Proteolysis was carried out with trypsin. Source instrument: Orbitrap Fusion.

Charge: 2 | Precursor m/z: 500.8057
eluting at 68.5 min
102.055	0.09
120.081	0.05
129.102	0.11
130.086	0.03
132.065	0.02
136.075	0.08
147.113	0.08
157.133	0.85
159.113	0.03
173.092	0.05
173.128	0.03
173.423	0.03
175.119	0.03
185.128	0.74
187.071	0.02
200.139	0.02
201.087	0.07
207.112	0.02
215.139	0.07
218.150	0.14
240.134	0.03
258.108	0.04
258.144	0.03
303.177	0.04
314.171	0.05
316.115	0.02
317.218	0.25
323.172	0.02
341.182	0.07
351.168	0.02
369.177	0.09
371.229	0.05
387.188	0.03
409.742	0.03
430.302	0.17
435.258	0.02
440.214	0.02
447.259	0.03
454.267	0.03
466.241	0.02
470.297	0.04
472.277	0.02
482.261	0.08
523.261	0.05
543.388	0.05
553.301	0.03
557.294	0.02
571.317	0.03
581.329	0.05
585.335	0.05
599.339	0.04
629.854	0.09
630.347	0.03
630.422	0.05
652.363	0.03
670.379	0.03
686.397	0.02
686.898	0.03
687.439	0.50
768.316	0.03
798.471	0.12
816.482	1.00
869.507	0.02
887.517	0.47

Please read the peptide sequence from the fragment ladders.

Given a precursor m/z of 500.8057 and a charge of 2+, the neutral mass equals 999.597 Da.

y ions: C-terminus first, starting mass water plus a proton (19.018):
y1 147.113: +128.095 = K
y2 218.150: +71.037 = A
y3 317.218: +99.068 = V
y4 430.302: +113.084 = L/I
y5 543.388: +113.086 = L/I
y6 630.422: +87.034 = S
y7 687.439: +57.017 = G
y8 816.482: +129.043 = E
y9 887.517: +71.035 = A
Going from the last y ion to the whole peptide (MH+): 113.09 = L/I

b series from the N-terminal end, starting value H+ (1.007):
b2 185.128: +184.121 = tentatively A + L/I, order unknown
b3 314.171: +129.043 = E

Calculated mass 999.596 Da; matched peptide LAEGSIIVAK. Note that the steps do not separate L from I.

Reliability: very high
Labelled peaks:
- 102.055: imm. E
- 129.102: y1-H2O
- 130.086: y1-NH3
- 147.113: y1
- 157.133: a2
- 173.092: internal-AE-CO
- 185.128: b2
- 187.071: internal-EG
- 200.139: y2-H2O
- 201.087: internal-AE
- 218.150: y2
- 240.134: internal-GSI-H2O
- 258.108: internal-AEG
- 258.144: internal-GSI
- 314.171: b3
- 317.218: y3
- 371.229: internal-GSII
- 387.188: internal-EGSI
- 430.302: y4
- 435.258: y9-H2O++
- 440.214: b5-H2O
- 543.388: y5
- 553.301: b6-H2O
- 630.422: y6
- 687.439: y7
- 798.471: y8-H2O
- 816.482: y8
- 869.507: y9-H2O
- 887.517: y9